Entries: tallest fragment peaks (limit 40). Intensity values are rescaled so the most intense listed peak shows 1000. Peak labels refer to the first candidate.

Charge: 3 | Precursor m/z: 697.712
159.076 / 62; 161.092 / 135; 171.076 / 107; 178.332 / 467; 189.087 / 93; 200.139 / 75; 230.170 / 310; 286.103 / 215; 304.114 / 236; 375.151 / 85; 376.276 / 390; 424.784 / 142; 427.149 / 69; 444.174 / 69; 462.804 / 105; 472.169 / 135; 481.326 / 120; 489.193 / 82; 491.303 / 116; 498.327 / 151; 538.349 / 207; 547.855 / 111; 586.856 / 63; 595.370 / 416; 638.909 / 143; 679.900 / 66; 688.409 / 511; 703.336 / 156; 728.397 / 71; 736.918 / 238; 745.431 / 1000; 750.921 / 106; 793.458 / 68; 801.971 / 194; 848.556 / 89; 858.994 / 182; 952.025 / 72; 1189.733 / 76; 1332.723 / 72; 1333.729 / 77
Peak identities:
376.276	y(1)+ +K(tmt)
491.303	y(2)+ +D
848.556	y(3)+ +K(tmt)
424.784	y(3)++
481.326	y(4)++ +L
538.349	y(5)++ +N
1189.733	y(6)+ +N
595.370	y(6)++
688.409	y(7)++ +W
745.431	y(8)++ +N
801.971	y(9)++ +I
858.994	y(10)++ +N
952.025	y(12)++ +DA
189.087	b(2)+ +TS
304.114	b(3)+ +D
375.151	b(4)+ +A
489.193	b(5)+ +N
586.856	y(6)-NH3++
679.900	y(7)-NH3++
736.918	y(8)-NH3++
793.458	y(9)-NH3++
171.076	b(2)-H2O+
286.103	b(3)-H2O+
472.169	b(5)-NH3+
161.092	a(2)+
230.170	cleaved tag
Candidate peptides:
#1 TSDANINWNNLK(tmt)DK(tmt)	very strong, 99%
PTMs: a TMT 6/10/11-plex tag on K12 and a TMT 6/10/11-plex tag on K14
Theoretical neutral mass: 2090.1162 Da
Intensity explained: 76%
Bond coverage: 12 of 13
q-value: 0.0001
Source protein: Serotransferrin (TF, Q29443)
Organism: Bos taurus
Observed mass: 2090.114 Da
Residues the ladder does not order: T1-S2

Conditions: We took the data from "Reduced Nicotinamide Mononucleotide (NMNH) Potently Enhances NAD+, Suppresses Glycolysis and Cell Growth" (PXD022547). Sample source (organism): Homo sapiens. Experimental condition: material: cultured cells. Proteolysis was carried out with trypsin. Instrument used: Orbitrap Fusion Lumos. Fragmentation used: HCD.